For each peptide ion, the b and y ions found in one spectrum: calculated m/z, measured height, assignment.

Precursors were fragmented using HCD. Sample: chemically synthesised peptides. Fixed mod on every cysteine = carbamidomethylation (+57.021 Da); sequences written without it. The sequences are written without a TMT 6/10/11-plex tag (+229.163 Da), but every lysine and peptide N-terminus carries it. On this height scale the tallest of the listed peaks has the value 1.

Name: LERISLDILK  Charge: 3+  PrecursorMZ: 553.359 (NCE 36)
314.703;0.10(b3^2) 343.254;0.02(b1) 371.245;0.01(b4^2) 376.276;0.27(y1) 414.761;0.04(b5^2) 471.303;0.03(b6^2)
472.297;0.05(b2) 489.360;0.33(y2) 528.816;1.00(b7^2) 585.358;0.09(b8^2) 593.890;0.04(y8^2) 602.444;0.45(y3)
628.398;0.01(b3) 641.900;0.07(b9^2) 658.411;0.03(y9^2) 717.471;0.15(y4) 741.482;0.02(b4) 830.555;0.04(y5)
917.587;0.04(y6) 1030.671;0.03(y7) 1056.625;0.09(b7) 1169.709;0.03(b8) 1282.793;0.04(b9)

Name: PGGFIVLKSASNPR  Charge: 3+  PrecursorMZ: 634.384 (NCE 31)
175.119;0.81(y1) 272.172;0.29(y2) 441.266;0.14(b3) 494.790;0.13(y7^2) 544.284;0.15(y5) 551.333;0.31(y8^2)
588.334;0.48(b4) 600.867;0.28(y9^2) 631.316;0.45(y6) 635.918;0.85(b8^2) 657.409;0.16(y10^2) 679.434;0.18(b9^2)
701.418;0.40(b5) 714.953;0.48(b10^2) 758.469;0.30(b11^2) 759.454;0.17(y12^2) 800.487;0.26(b6) 815.490;1.00(b12^2)
864.016;0.36(b13^2) 1101.658;0.15(y8)

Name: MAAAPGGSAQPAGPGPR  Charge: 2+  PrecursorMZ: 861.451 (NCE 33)
175.119;0.01(y1) 272.172;0.01(y2) 361.211;0.33(b1) 426.246;0.04(y4) 432.248;0.36(b2) 483.267;0.04(y5)
503.285;0.66(b3) 574.322;1.00(b4) 574.794;0.04(y13^2) 610.313;0.02(y14^2) 651.357;0.14(y7) 671.375;0.02(b5)
728.396;0.03(b6) 779.416;0.02(y8) 785.418;0.02(b7) 850.453;0.02(y9) 872.450;0.03(b8) 937.485;0.02(y10)
943.487;0.04(b9) 994.506;0.03(y11) 1051.528;0.06(y12) 1071.545;0.14(b10) 1148.581;0.83(y13) 1219.618;0.19(y14)
1239.635;0.03(b12) 1290.655;0.13(y15) 1296.657;0.02(b13) 1361.692;0.14(y16) 1450.731;0.01(b15)